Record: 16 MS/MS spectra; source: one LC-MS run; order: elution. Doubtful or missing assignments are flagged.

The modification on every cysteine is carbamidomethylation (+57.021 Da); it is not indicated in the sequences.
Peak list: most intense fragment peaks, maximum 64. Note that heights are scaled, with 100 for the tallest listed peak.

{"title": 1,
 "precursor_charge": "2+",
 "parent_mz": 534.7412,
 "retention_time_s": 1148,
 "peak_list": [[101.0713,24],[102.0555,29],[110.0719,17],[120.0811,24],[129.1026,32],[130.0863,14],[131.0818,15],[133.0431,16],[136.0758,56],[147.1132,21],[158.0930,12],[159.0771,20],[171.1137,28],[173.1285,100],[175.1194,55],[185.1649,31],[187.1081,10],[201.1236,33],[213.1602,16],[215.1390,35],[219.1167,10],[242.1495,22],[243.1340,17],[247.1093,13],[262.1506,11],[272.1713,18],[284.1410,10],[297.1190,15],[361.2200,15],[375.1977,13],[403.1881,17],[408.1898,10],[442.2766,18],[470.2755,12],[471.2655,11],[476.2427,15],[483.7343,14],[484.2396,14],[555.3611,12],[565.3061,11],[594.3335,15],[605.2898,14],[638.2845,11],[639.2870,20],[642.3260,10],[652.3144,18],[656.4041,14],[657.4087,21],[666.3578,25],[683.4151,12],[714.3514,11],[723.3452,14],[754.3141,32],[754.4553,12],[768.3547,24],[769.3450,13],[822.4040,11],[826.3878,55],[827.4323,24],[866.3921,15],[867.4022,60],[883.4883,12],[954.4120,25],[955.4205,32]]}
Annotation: none made
What it could be: unidentified

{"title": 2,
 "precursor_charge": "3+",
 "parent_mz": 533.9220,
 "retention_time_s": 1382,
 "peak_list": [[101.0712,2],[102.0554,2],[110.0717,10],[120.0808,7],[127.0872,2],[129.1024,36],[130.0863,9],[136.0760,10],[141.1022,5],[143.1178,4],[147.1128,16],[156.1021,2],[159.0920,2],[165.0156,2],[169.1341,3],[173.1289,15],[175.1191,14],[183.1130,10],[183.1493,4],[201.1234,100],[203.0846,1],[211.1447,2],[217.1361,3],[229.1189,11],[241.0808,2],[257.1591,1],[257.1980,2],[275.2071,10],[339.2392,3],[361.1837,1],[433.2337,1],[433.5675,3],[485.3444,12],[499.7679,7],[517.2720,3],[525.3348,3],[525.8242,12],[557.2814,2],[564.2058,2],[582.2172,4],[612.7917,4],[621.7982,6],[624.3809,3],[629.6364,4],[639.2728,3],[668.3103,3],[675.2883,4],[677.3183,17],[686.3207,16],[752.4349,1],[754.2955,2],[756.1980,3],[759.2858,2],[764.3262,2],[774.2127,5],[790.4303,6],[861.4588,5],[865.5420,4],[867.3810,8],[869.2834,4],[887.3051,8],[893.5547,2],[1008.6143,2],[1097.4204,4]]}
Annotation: none made
What it could be: not identified

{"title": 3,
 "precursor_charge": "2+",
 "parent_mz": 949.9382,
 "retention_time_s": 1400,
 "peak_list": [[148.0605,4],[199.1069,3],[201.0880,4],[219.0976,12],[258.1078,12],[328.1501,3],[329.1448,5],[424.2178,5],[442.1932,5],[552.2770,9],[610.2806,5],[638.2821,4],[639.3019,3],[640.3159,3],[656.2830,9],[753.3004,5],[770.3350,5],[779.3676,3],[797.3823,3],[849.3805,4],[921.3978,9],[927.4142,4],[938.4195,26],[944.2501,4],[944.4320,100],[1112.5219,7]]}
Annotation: none made
What it could be: unidentified

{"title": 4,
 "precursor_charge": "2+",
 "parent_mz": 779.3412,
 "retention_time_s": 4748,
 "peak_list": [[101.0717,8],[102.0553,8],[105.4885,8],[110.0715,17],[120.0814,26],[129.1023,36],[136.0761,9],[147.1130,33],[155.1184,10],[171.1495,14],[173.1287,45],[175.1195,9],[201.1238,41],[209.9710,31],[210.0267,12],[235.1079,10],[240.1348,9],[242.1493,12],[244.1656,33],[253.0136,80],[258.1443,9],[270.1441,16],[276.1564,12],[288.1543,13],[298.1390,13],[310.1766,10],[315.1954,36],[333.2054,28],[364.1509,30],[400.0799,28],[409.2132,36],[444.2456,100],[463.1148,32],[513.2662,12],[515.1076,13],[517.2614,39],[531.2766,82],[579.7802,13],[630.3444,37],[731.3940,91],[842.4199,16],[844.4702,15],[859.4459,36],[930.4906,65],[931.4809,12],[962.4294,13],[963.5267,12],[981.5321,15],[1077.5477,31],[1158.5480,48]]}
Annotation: none made
What it could be: unknown

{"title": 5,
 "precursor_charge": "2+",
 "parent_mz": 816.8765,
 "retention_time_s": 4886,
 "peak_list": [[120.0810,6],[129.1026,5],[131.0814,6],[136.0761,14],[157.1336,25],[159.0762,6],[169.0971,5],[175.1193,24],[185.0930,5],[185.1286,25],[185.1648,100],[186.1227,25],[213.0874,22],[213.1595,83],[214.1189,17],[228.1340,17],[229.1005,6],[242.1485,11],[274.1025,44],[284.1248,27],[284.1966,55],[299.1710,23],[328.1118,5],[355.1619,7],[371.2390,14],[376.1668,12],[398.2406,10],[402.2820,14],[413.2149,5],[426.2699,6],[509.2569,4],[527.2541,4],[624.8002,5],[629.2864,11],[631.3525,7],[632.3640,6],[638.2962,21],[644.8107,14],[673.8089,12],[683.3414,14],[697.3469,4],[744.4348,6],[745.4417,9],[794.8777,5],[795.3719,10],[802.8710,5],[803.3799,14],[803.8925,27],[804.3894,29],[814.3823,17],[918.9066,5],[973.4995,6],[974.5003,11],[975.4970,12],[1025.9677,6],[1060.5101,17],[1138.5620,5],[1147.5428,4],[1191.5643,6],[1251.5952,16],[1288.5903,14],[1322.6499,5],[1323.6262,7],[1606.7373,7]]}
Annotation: none made
What it could be: not identified
Seems to contain ions of: VIAINVDDPDAANYNDINDVKR, charge 3, m/z 815.41; its peaks: y1 175.1193, b2 213.1595, b3 284.1966, y3 402.2820, y5 631.3525, y6 744.4348, y8 973.4995

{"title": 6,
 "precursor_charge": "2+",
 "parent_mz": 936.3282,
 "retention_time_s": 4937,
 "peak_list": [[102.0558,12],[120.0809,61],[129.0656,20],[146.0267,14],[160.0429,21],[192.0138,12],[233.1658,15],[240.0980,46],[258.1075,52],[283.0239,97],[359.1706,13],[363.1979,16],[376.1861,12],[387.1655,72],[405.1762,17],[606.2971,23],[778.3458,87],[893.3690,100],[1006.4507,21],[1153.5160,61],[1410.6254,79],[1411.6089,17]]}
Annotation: none made
What it could be: no confident match

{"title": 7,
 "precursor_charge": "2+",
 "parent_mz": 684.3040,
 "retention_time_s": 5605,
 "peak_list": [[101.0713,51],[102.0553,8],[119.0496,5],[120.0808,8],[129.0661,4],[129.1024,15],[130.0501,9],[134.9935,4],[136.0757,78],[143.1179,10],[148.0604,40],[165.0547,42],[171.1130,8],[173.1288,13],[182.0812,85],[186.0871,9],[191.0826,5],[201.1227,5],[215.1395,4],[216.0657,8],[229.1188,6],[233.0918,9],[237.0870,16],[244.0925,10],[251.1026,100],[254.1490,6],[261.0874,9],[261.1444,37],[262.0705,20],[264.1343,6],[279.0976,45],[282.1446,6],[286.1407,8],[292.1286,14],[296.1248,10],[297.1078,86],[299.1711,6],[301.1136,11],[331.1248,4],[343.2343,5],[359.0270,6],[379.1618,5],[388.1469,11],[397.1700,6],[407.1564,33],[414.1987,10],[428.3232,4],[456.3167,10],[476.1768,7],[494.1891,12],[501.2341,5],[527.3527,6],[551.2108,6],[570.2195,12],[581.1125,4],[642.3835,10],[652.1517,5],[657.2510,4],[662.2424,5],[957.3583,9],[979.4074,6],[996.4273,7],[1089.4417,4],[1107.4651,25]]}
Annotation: none made
What it could be: unidentified

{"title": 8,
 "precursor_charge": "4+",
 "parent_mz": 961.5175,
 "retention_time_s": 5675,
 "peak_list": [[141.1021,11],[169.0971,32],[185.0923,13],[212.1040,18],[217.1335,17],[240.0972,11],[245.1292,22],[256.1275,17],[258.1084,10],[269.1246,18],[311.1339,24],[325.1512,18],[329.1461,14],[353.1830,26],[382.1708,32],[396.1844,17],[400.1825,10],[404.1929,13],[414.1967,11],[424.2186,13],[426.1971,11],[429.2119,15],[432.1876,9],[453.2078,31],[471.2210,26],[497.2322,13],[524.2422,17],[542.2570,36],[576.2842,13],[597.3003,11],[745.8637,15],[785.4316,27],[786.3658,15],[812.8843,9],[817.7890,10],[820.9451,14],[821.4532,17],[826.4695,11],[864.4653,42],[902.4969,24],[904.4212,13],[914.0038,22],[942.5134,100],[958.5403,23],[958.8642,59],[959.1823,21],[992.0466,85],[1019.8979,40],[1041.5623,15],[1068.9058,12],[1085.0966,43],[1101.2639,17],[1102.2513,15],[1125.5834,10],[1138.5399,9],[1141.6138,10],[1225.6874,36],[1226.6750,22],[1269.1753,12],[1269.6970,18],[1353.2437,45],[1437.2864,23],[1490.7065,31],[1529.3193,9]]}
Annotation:
785.4316 → y15++
820.9451 → y16++ +A
864.4653 → y17++ +S
914.0038 → y18++ +V
942.5134 → y19++ +G
992.0466 → y20++ +V
1085.0966 → y22++ +SV
1225.6874 → y25++ +PAI
1353.2437 → y28++ +PAS
902.4969 → y28+++
1437.2864 → y30++ +PA
958.5403 → y30+++
1529.3193 → y32++ +PS
1019.8979 → y32+++
1068.9058 → y33+++ +F
1101.2639 → y34+++ +P
258.1084 → b2 +EQ
329.1461 → b3 +A
400.1825 → b4 +A
471.2210 → b5 +A
542.2570 → b6 +A
786.3658 → b8 +PF
1138.5399 → b12
1490.7065 → b16
240.0972 → b2-H2O
311.1339 → b3-H2O
382.1708 → b4-H2O
453.2078 → b5-H2O
524.2422 → b6-H2O
141.1021 → internal AP-CO
169.0971 → internal AP
185.0923 → internal PS
217.1335 → internal PF-CO
245.1292 → internal PF
256.1275 → internal SPA
353.1830 → internal PSPA
424.2186 → internal PAPAS
429.2119 → internal PFPS
597.3003 → internal PFPSPA
821.4532 → y16++ M+1
What it could be:
- EQAAAAPFPSPAPASPAISVVGVSAGGHTLSRPPPAQVPR	good, 90%
Molecular formula: C171H272N50O51
Error: +4.7 ppm
Intensity explained: 73%
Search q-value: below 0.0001

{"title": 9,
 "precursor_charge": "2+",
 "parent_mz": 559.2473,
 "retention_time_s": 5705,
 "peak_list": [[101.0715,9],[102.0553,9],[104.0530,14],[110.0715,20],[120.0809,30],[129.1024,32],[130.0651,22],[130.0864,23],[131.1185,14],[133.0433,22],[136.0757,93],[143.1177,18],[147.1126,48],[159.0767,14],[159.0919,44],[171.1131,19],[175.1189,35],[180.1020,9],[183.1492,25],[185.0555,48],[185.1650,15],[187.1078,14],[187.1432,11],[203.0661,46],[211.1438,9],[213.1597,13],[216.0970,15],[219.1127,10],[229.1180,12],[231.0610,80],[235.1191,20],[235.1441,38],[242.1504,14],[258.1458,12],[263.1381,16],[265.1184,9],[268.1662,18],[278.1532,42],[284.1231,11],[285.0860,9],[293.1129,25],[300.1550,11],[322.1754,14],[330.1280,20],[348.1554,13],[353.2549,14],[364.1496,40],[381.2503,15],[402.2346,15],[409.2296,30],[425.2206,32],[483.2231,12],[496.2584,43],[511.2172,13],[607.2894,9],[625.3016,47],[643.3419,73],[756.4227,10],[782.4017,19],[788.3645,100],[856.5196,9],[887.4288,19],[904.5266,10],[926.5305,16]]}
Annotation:
147.1126 → y1 +K
278.1532 → y2 +M
425.2206 → y3 +F
496.2584 → y4 +A
625.3016 → y5 +E
788.3645 → y6 +Y
887.4288 → y7 +V
231.0610 → b2 +DD
330.1280 → b3 +V
129.1024 → y1-H2O
130.0864 → y1-NH3
607.2894 → y5-H2O
203.0661 → a2
219.1127 → internal AF
235.1441 → internal VY-CO
263.1381 → internal VY
265.1184 → internal YE-CO
293.1129 → internal YE
348.1554 → internal EAF
364.1496 → internal YEA
511.2172 → internal YEAF
102.0553 → imm E
104.0530 → imm M
120.0809 → imm F
136.0757 → imm Y
What it could be:
- DDVYEAFMK	firm, 99%
Molecular formula: C50H72N10O17S
Error: +0.3 ppm
Intensity explained: 54%
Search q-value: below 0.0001

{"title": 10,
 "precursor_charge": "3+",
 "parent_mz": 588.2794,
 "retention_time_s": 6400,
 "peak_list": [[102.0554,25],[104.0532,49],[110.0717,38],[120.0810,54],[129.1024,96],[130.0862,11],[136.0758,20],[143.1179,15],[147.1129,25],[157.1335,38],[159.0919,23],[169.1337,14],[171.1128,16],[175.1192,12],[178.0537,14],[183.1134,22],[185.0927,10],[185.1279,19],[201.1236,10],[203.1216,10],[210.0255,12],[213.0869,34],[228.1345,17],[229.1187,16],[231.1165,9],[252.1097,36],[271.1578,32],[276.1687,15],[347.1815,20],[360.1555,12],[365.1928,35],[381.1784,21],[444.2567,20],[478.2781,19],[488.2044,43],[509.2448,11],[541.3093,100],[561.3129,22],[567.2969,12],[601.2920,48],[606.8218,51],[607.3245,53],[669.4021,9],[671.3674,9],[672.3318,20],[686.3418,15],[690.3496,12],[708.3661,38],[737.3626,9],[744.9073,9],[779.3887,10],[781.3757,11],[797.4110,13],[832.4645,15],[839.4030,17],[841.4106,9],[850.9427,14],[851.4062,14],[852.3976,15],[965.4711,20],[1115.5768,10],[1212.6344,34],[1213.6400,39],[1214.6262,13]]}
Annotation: none made
What it could be: unidentified
Seems to contain ions of: HNLITEMVALNPDFKPPADYKPPATR, charge 5, m/z 587.91; its peaks: y1 175.1192, b2 252.1097, y2 276.1687, b3 365.1928, y4 444.2567, b4 478.2781, y5 541.3093, y6 669.4021, b6 708.3661, y7 832.4645, b7 839.4030, y10 1115.5768, y11 1212.6344

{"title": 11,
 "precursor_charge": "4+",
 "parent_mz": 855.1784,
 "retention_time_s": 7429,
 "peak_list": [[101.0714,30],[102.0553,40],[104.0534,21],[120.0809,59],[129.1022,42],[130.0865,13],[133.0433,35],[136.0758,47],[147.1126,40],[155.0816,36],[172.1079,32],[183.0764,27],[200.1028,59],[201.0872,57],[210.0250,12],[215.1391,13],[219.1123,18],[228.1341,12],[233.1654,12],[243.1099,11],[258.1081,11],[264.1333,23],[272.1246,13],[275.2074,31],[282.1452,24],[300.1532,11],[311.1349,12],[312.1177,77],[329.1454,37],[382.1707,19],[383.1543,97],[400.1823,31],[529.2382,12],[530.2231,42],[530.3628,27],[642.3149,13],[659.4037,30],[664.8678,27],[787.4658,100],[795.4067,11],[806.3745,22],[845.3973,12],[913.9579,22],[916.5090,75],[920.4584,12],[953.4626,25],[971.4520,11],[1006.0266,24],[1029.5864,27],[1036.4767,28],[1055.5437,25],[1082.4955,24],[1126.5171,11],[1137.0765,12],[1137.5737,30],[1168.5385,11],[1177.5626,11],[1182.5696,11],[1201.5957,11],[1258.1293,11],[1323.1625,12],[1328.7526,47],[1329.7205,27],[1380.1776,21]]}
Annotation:
147.1126 → y1 +K
275.2074 → y2 +K
530.3628 → y5 +AAI
659.4037 → y6 +E
787.4658 → y8 +GA
916.5090 → y9 +E
1029.5864 → y10 +L
1328.7526 → y13 +PTT
664.8678 → y13++
913.9579 → y17++
1006.0266 → y19++ +LA
1055.5437 → y20++ +V
1137.0765 → y21++ +Y
1201.5957 → y22++ +E
200.1028 → b2 +QA
329.1454 → b3 +E
400.1823 → b4 +A
1380.1776 → b25++
129.1022 → y1-H2O
130.0865 → y1-NH3
183.0764 → b2-NH3
311.1349 → b3-H2O
312.1177 → b3-NH3
382.1707 → b4-H2O
383.1543 → b4-NH3
529.2382 → b5-H2O
530.2231 → b5-NH3
642.3149 → b6-H2O
971.4520 → b17-NH3++
1036.4767 → b18-H2O++
101.0714 → a1
172.1079 → a2
201.0872 → internal AE
215.1391 → internal TL
219.1123 → internal AF
228.1341 → internal LN
243.1099 → internal NQ
258.1081 → internal QE
272.1246 → internal AEA
282.1452 → internal PTT-H2O
300.1532 → internal PTT
102.0553 → imm E
104.0534 → imm M
120.0809 → imm F
136.0758 → imm Y
1137.5737 → y21++ M+1
What it could be:
- QAEAFLNNQEYVLAHTEMPTTLEGAEAAIKK	firm, 99%
Molecular formula: C150H237N39O50S
Error: -2.3 ppm
Intensity explained: 82%
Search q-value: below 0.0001

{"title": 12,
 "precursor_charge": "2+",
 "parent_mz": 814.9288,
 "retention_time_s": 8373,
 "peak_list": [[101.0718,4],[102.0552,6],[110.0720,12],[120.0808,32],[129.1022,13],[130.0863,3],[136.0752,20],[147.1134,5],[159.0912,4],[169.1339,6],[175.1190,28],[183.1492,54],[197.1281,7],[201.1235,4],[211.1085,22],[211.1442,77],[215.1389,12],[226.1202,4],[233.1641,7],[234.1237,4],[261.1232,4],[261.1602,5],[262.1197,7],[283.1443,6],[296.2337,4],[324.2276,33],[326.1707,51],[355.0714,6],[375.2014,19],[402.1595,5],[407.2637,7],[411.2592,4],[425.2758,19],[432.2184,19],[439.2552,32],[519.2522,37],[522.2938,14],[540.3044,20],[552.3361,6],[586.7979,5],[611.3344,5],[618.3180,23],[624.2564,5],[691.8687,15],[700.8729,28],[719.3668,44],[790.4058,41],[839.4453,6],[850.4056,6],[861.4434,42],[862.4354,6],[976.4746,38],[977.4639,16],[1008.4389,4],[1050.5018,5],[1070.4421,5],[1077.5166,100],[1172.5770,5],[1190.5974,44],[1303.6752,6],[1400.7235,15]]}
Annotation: none made
What it could be: unknown

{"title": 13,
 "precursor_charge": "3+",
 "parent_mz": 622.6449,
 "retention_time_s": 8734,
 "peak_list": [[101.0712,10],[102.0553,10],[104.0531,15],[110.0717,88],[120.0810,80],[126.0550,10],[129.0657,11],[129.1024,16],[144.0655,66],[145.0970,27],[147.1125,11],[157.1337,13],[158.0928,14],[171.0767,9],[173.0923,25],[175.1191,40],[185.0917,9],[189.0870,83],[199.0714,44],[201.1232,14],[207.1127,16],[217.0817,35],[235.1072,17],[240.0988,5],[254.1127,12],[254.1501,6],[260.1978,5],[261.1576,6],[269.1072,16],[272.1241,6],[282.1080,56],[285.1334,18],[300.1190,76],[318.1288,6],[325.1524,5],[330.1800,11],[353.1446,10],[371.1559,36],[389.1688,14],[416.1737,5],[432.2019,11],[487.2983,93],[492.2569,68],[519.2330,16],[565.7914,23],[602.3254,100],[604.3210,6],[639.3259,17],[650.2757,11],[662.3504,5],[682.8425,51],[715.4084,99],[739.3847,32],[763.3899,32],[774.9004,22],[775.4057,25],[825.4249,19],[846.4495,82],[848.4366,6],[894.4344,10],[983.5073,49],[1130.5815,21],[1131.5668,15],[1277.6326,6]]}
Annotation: none made
What it could be: unidentified

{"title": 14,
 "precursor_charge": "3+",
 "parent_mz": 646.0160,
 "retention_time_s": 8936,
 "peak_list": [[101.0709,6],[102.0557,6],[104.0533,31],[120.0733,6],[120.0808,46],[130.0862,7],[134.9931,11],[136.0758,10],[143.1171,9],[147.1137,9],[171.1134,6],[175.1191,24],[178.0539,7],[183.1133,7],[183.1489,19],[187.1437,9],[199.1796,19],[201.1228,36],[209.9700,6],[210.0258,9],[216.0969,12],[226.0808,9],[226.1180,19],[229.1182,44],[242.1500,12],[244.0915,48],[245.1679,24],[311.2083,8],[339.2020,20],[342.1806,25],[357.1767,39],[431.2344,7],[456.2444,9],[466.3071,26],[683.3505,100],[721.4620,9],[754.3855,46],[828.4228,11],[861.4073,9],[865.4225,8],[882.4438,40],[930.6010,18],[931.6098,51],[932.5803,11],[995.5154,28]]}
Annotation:
175.1191 → y1 +R
683.3505 → y5
342.1806 → y5++
754.3855 → y6 +A
882.4438 → y7 +Q
244.0915 → b2 +NE
357.1767 → b3 +I
456.2444 → b4 +V
828.4228 → b8
865.4225 → y7-NH3
226.0808 → b2-H2O
216.0969 → a2
143.1171 → internal GI-CO
171.1134 → internal GI
226.1180 → internal PAG
242.1500 → internal LQ
339.2020 → internal PAGI
101.0709 → imm Q
102.0557 → imm E
120.0808 → imm F
136.0758 → imm Y
What it could be:
- NEIVFPAGILQAPFYTR	firm, 99%
Molecular formula: C92H138N22O24
Error: +0.4 ppm
Intensity explained: 55%
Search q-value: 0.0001

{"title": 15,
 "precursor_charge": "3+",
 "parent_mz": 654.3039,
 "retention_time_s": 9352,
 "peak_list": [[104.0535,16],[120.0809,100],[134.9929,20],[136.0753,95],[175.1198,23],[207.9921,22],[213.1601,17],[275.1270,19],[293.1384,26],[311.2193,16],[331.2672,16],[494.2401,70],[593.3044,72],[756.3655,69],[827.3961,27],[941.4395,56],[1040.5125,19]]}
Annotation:
175.1198 → y1 +R
494.2401 → y4 +MTS
593.3044 → y5 +V
756.3655 → y6 +Y
827.3961 → y7 +A
941.4395 → y8 +N
1040.5125 → y9 +V
213.1601 → internal LV
104.0535 → imm M
120.0809 → imm F
136.0753 → imm Y
What it could be:
- NDDFMNALVNAYVMTSR	good, 90%
Molecular formula: C83H129N23O28S2
Error: +4.1 ppm
Intensity explained: 82%
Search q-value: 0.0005

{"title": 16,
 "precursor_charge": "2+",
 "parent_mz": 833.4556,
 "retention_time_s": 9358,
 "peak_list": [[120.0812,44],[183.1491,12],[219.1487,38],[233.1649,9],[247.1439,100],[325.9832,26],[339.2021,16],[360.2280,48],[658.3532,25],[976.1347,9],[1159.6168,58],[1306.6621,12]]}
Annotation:
658.3532 → y5
1159.6168 → y9
1306.6621 → y10 +F
247.1439 → b2 +FV
360.2280 → b3 +I
219.1487 → a2
339.2021 → internal PIQ
120.0812 → imm F
What it could be:
- FVIFPIQYPDIWK	good, 90%
Molecular formula: C86H120N16O18
Error: -0.0 ppm
Intensity explained: 86%
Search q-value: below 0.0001

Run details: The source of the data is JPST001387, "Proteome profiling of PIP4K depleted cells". The specimen is from Homo sapiens. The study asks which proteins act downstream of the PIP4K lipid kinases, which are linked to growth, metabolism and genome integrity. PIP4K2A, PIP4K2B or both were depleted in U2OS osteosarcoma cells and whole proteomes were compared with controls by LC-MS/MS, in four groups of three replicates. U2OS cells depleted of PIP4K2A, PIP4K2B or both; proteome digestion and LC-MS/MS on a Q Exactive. Sample conditions: strain: U2OS; material: cells. The protein sample was treated with trypsin for digestion. The experiment used Q Exactive as its mass spectrometer.